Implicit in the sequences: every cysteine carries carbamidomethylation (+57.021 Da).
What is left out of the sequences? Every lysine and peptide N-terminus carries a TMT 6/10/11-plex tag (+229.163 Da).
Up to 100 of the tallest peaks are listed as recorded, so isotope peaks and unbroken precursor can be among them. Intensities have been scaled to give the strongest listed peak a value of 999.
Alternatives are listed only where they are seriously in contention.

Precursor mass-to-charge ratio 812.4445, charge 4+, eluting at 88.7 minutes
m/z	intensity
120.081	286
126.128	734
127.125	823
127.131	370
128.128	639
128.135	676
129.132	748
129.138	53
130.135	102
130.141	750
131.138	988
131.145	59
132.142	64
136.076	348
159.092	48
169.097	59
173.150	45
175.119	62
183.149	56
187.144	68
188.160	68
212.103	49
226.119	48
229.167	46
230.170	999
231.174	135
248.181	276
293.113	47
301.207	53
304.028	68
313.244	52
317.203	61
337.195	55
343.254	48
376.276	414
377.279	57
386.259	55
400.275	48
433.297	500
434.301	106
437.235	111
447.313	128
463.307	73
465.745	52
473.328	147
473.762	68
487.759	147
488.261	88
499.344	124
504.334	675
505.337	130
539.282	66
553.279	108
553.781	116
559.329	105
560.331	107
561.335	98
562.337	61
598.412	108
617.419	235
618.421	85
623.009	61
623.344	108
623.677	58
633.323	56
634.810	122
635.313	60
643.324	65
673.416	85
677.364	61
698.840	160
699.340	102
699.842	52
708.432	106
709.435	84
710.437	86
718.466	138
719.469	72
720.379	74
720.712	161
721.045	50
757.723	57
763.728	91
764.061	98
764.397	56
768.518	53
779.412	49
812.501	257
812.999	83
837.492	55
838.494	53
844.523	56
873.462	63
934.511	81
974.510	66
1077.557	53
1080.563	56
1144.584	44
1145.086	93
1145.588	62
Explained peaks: 126.128 tag reporter, 127.125 tag reporter, 127.131 tag reporter, 128.128 tag reporter, 128.135 tag reporter, 129.132 tag reporter, 129.138 tag reporter, 130.135 tag reporter, 130.141 tag reporter, 131.138 tag reporter, 131.145 tag reporter, 132.142 tag reporter iso1, 136.076 Imm-Y, 230.170 whole tag, 231.174 whole tag iso1, 317.203 b1+, 337.195 b4++, 376.276 y1+, 377.279 y1+ iso1, 433.297 y2+, 434.301 y2+ iso1, 437.235 b6++, 487.759 b7++, 488.261 b7++ iso1, 504.334 y3+, 505.337 y3+ iso1, 553.279 b8++, 553.781 b8++ iso1, 617.419 y4+, 618.421 y4+ iso1, 623.009 b12+++, 623.344 b12+++ iso1, 623.677 b12+++ iso2, 634.810 b9++, 635.313 b9++ iso1, 677.364 b13+++, 698.840 b10++, 699.340 b10++ iso1, 699.842 b10++ iso2, 718.466 y5+, 719.469 y5+ iso1, 720.379 b14+++, 720.712 b14+++ iso1, 721.045 b14+++ iso2, 779.412 int. KYEE, 873.462 b6+, 974.510 b7+, 1144.584 b15++, 1145.086 b15++ iso1, 1145.588 b15++ iso2
Peptide: SRAEAETMYQIKYEELQTLAGK
Assignment confidence: confident
Formula: C135[13C]12H239N32[15N]3O44S | Monoisotopic mass: 3245.7574 Da | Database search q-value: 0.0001 | Protein: Keratin, type II cytoskeletal 8 (Krt8, P11679) | Protein positions: 280-301 | Organism: Mus musculus | Observed mass: 3245.749 Da | Order not fixed by the main ion series: R2-E4, A5-E6, I11-K12, L16-Q17

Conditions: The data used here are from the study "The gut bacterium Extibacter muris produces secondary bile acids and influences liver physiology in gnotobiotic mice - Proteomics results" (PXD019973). Organism: Mus musculus. Sample conditions: material: liver. The proteins were cleaved with trypsin. Which instrument? Q Exactive HF.